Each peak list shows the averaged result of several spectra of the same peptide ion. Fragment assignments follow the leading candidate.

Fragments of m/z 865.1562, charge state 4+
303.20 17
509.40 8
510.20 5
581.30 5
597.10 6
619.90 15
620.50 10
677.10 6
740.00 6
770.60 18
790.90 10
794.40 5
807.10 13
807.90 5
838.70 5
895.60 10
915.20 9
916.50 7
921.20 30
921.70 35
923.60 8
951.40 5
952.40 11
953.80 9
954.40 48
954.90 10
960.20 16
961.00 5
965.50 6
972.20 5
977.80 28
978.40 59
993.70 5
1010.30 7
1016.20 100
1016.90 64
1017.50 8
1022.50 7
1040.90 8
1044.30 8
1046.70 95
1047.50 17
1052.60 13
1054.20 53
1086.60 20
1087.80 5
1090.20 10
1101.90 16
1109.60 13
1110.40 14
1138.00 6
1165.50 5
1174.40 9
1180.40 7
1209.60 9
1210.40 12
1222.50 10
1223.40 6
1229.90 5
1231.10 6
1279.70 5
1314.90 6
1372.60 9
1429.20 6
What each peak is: 303.20 y(2)+, 509.40 b(5)-H2O+, 581.30 b(6)-NH3+, 619.90 y(10)++, 770.60 y(13)++ or b(14)++, 807.10 y(20)+++, 895.60 y(15)++, 921.20 y(23)+++, 952.40 y(7)+, 954.40 y(24)+++, 960.20 b(17)++ or y(16)++, 977.80 y(25)+++, 1016.90 y(17)++, 1022.50 b(10)-H2O+, 1054.20 y(27)+++, 1101.90 b(20)-H2O++ or b(20)-NH3++, 1109.60 y(18)++, 1110.40 b(20)++, 1174.40 y(19)++, 1209.60 y(20)++, 1222.50 b(12)-H2O+, 1223.40 b(12)-H2O+ iso1, 1372.60 y(23)-NH3++ or y(23)-H2O++
ID: QAVLDAVEDVAEWLEIHGEDASKEEFEDQR
Certainty: confident, 99%
Mods: none | Taxon: Schizosaccharomyces pombe

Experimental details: Sampled organism(s): Schizosaccharomyces pombe. Tandem mass spectra were obtained by CID. Fragments were measured at unit resolution, so match them within 0.5 m/z.